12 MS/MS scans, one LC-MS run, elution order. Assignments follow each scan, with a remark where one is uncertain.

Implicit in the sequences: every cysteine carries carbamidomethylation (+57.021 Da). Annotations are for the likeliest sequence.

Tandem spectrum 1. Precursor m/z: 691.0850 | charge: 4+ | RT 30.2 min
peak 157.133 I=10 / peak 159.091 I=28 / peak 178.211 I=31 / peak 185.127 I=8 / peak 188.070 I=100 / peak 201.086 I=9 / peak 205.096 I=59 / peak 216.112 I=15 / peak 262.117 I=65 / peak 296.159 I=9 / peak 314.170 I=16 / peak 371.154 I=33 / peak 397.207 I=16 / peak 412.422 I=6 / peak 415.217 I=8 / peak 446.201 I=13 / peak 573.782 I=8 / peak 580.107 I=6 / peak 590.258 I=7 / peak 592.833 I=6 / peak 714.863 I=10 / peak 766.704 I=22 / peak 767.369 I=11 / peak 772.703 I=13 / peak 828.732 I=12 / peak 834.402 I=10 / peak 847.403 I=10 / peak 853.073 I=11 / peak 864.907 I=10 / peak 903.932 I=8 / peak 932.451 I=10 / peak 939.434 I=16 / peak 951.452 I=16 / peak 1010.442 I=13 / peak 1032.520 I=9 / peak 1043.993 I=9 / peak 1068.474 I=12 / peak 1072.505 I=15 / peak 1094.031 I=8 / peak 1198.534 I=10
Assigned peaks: [(262.12, "y2"), (205.10, "y1"), (371.15, "internal PASD"), (159.09, "Imm-W"), (397.21, "b4-H2O"), (314.17, "b3"), (446.20, "y4"), (772.70, "b23+++"), (853.07, "b26+++"), (932.45, "b9-NH3"), (864.91, "b17-H2O++"), (157.13, "internal AL-CO"), (296.16, "b3-H2O"), (201.09, "b2"), (415.22, "b4"), (185.13, "internal AL")]
Interpretation: EALTPGHDKTPAQVDADAKPASDPSGW (60%)

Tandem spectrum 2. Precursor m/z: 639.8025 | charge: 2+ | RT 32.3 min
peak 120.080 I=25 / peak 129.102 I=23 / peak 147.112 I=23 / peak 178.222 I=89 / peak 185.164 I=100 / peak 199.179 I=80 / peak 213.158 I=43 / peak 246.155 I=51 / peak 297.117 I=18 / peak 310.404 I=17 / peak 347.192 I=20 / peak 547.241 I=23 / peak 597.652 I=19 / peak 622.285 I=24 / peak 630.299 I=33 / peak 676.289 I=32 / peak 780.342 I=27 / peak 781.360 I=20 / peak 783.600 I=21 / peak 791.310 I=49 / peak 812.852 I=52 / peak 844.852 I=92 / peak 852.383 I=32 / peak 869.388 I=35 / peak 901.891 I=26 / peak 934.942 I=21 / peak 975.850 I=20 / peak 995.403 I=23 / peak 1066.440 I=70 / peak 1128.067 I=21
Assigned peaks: [(185.16, "a2"), (1066.44, "y10"), (246.16, "y2"), (791.31, "y7"), (213.16, "b2"), (676.29, "y6"), (120.08, "Imm-F"), (547.24, "y5"), (995.40, "y9")]
Interpretation: VLAGFDEDADAR (99%)

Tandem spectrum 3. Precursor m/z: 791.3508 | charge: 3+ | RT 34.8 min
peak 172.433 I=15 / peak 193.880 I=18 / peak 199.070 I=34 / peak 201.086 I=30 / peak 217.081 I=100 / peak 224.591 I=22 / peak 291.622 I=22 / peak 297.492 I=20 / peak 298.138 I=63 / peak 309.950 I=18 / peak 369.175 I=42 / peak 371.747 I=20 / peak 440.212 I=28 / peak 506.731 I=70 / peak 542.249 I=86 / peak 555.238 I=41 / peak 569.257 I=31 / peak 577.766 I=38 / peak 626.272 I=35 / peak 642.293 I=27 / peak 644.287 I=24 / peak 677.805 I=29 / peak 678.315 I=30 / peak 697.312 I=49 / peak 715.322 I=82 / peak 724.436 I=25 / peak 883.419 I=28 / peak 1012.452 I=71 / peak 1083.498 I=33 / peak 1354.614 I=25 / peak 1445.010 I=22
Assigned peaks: [(217.08, "y2-H2O"), (542.25, "b11++"), (715.32, "b7"), (1012.45, "b10"), (506.73, "b10++"), (298.14, "internal EAP"), (697.31, "b7-H2O"), (369.18, "internal AEAP"), (555.24, "internal PAEAAD"), (577.77, "b12++"), (626.27, "b6-H2O"), (1083.50, "b11"), (569.26, "b12-NH3++"), (201.09, "internal EA"), (677.81, "b14++"), (440.21, "internal PAEAA"), (883.42, "b9"), (642.29, "b13++"), (1354.61, "b14"), (644.29, "b6")]
Interpretation: KDEAAEAPAEAAEAPAEAADAASES (90%)

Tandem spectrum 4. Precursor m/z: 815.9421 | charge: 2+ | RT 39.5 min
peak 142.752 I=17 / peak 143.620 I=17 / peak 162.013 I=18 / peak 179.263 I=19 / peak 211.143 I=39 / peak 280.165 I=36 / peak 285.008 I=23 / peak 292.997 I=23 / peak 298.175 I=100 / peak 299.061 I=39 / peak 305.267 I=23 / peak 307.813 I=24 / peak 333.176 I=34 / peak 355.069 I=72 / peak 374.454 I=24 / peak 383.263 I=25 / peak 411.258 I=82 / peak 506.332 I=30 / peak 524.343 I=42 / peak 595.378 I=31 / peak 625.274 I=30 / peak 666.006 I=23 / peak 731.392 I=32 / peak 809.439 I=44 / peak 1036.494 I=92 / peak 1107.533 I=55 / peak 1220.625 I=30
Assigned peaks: [(298.18, "b3"), (1036.49, "y10"), (411.26, "b4"), (1107.53, "y11"), (524.34, "b5"), (211.14, "internal PI"), (280.17, "b3-H2O"), (333.18, "y3"), (731.39, "y7"), (595.38, "b6"), (506.33, "b5-H2O"), (1220.63, "y12"), (383.26, "a4")]
Interpretation: SPILLAGM[+15.9949]TPTTVDAK (90%)

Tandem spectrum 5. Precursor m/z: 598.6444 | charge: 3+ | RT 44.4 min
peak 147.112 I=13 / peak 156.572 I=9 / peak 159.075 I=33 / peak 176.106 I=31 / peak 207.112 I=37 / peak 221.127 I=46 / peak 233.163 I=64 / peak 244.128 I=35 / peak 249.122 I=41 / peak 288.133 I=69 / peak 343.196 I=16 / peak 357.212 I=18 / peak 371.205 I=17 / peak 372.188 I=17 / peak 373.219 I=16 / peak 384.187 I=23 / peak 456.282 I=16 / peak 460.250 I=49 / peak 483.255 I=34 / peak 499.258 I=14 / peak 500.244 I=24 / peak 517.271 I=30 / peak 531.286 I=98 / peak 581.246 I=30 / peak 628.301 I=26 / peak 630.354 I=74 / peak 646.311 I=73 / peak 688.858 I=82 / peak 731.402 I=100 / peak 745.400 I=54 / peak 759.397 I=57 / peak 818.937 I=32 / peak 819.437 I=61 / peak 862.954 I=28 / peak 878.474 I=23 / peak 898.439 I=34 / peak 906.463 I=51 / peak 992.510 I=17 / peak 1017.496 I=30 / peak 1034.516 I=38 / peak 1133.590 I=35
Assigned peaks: [(731.40, "y7"), (531.29, "y5"), (630.35, "y6"), (460.25, "y4"), (221.13, "a2"), (249.12, "b2"), (483.26, "internal PSGAAV"), (898.44, "b10-H2O"), (384.19, "internal PSGAA"), (878.47, "y8"), (992.51, "y9"), (373.22, "y3")]
Interpretation: FTPSGAAVANFTVASTPR (90%)

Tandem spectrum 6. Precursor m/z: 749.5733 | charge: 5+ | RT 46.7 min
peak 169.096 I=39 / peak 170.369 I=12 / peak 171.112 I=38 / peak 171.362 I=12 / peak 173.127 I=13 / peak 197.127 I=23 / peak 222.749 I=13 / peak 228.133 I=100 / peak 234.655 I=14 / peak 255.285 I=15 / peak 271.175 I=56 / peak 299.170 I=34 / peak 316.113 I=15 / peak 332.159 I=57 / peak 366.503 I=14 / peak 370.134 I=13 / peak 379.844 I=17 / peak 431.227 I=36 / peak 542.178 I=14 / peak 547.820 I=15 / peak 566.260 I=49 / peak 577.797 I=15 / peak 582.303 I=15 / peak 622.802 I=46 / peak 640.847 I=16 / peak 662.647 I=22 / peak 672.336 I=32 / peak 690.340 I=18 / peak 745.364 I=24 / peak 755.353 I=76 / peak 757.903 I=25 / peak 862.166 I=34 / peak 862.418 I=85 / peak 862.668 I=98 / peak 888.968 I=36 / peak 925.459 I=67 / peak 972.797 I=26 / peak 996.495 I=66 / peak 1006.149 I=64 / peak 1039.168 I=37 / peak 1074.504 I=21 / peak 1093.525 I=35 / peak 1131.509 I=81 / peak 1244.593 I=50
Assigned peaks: [(228.13, "b3"), (1131.51, "y11"), (332.16, "internal PAY"), (271.18, "a4"), (1244.59, "y12"), (566.26, "y11++"), (622.80, "y12++"), (171.11, "b2"), (431.23, "internal PAYV"), (299.17, "b4"), (672.34, "y13++"), (972.80, "y28+++"), (745.36, "y7"), (582.30, "y6")]
Interpretation: GLGAPAYVVTSTGPDHDKEFSATVVIGEAEYGHGVGR (90%)

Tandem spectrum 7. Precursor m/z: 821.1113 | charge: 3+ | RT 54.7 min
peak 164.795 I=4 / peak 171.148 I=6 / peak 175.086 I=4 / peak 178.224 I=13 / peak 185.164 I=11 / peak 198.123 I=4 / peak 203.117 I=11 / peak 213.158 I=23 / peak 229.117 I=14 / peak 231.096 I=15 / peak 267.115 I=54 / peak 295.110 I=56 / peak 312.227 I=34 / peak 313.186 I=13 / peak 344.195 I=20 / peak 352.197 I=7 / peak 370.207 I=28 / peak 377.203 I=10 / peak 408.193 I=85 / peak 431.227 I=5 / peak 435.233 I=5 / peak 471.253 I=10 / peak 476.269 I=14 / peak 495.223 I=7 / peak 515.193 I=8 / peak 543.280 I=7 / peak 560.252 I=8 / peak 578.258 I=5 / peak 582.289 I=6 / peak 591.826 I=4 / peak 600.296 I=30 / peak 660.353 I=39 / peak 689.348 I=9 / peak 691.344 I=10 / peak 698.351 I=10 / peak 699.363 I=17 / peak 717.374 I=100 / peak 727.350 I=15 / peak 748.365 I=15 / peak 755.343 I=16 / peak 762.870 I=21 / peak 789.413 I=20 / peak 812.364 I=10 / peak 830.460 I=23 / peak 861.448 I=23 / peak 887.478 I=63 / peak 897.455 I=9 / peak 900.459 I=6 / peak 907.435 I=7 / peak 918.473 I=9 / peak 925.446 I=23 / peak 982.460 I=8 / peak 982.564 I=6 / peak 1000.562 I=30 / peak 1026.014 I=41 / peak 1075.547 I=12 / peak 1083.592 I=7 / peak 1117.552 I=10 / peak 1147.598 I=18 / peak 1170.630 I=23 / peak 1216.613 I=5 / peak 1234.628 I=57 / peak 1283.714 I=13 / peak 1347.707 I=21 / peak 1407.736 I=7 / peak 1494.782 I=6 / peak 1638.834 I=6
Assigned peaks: [(1026.01, "y19++"), (312.23, "b3"), (213.16, "b2"), (1075.55, "y20++"), (185.16, "a2"), (377.20, "y3"), (1407.74, "y12"), (1638.83, "y15"), (1494.78, "b15")]
Interpretation: LVVVPESVGSSPDDLHNLLITEK (90%)
Likely also present: M[+15.9949]FLSM[+15.9949]LGIGPSKTEV [z=2] - b2 295.11, b3 408.19, y4 476.27, b4 495.22, y6 660.35, y7 717.37, b6 755.34, b7 812.36, y8 830.46, y9 887.48, b8 925.45, y10 1000.56, y11 1147.60, y12 1234.63, y13 1347.71

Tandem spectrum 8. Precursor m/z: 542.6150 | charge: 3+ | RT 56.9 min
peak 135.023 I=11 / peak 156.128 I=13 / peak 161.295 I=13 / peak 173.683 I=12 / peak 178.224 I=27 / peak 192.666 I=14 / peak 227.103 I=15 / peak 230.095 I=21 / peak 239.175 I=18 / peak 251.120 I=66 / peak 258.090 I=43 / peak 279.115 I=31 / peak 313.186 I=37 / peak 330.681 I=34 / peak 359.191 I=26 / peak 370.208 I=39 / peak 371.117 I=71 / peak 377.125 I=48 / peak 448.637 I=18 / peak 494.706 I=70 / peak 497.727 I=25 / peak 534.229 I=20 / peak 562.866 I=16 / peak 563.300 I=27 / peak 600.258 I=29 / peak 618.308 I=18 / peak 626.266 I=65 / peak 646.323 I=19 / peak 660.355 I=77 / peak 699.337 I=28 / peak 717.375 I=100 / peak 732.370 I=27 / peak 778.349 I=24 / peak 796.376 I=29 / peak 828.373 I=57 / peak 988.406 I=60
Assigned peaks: [(717.38, "y7"), (660.36, "y6"), (251.12, "a2"), (626.27, "b5"), (370.21, "internal GPSK"), (313.19, "internal PSK"), (330.68, "y6++"), (279.12, "b2"), (796.38, "b7"), (563.30, "y5"), (732.37, "b7-CH4SO"), (359.19, "y7++")]
Interpretation: MFLSM[+15.9949]LGIGPSKTEV (85%)

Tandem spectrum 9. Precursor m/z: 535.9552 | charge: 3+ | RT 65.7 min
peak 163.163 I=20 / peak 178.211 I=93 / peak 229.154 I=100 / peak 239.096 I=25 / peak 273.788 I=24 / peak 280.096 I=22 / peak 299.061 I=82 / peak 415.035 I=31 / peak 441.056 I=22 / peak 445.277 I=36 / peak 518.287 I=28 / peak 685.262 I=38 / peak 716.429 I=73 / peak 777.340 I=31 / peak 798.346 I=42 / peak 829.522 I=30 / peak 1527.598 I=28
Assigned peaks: [(716.43, "y7"), (445.28, "y4"), (777.34, "b7"), (829.52, "y8")]
Interpretation: STM[+15.9949]VNDILATVLANK (60%)

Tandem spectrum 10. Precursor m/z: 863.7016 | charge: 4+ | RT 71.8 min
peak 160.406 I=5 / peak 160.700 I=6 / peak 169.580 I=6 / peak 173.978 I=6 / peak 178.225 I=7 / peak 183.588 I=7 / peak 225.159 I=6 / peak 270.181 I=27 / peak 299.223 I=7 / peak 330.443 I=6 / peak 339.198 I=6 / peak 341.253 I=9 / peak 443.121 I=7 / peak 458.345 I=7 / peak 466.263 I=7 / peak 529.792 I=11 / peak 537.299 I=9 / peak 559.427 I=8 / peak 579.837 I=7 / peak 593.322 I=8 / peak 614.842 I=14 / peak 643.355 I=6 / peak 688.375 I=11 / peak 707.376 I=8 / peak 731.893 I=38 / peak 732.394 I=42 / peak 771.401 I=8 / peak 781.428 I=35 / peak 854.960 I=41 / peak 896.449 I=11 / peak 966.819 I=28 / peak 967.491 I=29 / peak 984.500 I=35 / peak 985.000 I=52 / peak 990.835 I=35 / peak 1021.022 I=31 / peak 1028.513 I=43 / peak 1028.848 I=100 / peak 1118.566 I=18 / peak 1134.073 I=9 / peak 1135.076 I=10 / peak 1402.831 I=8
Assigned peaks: [(1028.85, "y28+++ iso1"), (985.00, "y18++ iso1"), (1028.51, "y28+++"), (732.39, "y13++ iso1"), (854.96, "y15++"), (731.89, "y13++"), (781.43, "y14++"), (984.50, "y18++"), (966.82, "y26+++"), (270.18, "b3"), (614.84, "y11++"), (688.38, "y12++"), (529.79, "y9++"), (537.30, "b6-NH3"), (1134.07, "y21++"), (707.38, "b13++"), (771.40, "b15++"), (593.32, "b11++"), (466.26, "b5-NH3")]
Interpretation: VGLVNAVNRFDVEAGSDFVSFAVPTIMGEVRR (90%)

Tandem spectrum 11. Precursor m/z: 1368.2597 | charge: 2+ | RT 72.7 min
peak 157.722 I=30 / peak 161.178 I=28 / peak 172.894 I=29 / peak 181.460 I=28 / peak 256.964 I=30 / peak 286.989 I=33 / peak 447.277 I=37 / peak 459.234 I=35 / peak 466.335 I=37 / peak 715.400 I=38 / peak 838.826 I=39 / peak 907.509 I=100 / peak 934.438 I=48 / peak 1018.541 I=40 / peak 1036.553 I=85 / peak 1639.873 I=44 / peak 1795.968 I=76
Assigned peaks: [(907.51, "y8"), (1036.55, "y9"), (1795.97, "y16"), (1639.87, "y14"), (1018.54, "y9-H2O")]
Interpretation: LATQIGSGLVGVLYVLDEPSIGLHQR (60%)

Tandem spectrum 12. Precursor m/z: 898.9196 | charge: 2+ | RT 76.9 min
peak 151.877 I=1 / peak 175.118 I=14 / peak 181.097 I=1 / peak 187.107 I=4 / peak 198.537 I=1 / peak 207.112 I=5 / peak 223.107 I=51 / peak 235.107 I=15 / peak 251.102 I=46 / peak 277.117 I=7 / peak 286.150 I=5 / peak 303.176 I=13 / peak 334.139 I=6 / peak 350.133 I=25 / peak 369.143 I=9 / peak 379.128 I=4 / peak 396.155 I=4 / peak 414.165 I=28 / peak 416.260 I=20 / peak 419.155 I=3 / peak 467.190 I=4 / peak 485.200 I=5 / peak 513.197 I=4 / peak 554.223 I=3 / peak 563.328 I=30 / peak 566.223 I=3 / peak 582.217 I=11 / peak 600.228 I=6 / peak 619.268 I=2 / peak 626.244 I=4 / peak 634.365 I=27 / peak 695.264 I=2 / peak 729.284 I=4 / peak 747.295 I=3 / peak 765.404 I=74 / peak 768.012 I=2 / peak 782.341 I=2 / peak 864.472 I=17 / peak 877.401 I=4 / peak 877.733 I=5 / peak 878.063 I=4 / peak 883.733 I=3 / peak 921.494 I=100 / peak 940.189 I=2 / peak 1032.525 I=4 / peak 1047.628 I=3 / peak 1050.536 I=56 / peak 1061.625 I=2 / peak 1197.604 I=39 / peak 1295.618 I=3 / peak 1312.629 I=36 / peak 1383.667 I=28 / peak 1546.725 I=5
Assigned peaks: [(921.49, "y8"), (765.40, "y6"), (1050.54, "y9"), (223.11, "a2"), (251.10, "b2"), (1197.60, "y10"), (1312.63, "y11"), (563.33, "y4"), (1383.67, "y12"), (414.17, "b3"), (634.37, "y5"), (350.13, "internal YAD"), (416.26, "y3"), (864.47, "y7"), (235.11, "internal YA"), (175.12, "y1"), (303.18, "y2"), (582.22, "b5-H2O"), (277.12, "internal FE"), (600.23, "b5"), (334.14, "internal ADF"), (485.20, "b4"), (207.11, "internal YA-CO"), (1546.73, "y13"), (286.15, "y2-NH3"), (467.19, "b4-H2O"), (396.16, "b3-H2O"), (729.28, "b6-H2O"), (513.20, "internal YYAD"), (1032.53, "y9-H2O"), (747.30, "b6")]
Interpretation: SYYADFEGVMAFLQR (99%)

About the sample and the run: Taxon: Mycolicibacterium smegmatis. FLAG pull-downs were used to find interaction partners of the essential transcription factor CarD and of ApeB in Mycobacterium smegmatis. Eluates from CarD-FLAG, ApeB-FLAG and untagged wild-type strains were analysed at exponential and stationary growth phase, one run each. The sample: material: cells; genotype: CarD-FLAG; treatment: anhydrotetracycline induction; dose: 1 ng/mL anhydrotetracycline; time: exponential phase (6 h); medium: Middlebrook 7H9 with 0.2% glycerol and 0.05% Tween 80; extract: anti-FLAG immunoprecipitation eluate. Digestion of the proteins employed trypsin. Tandem mass spectra were obtained on Orbitrap Fusion Lumos by means of HCD fragmentation.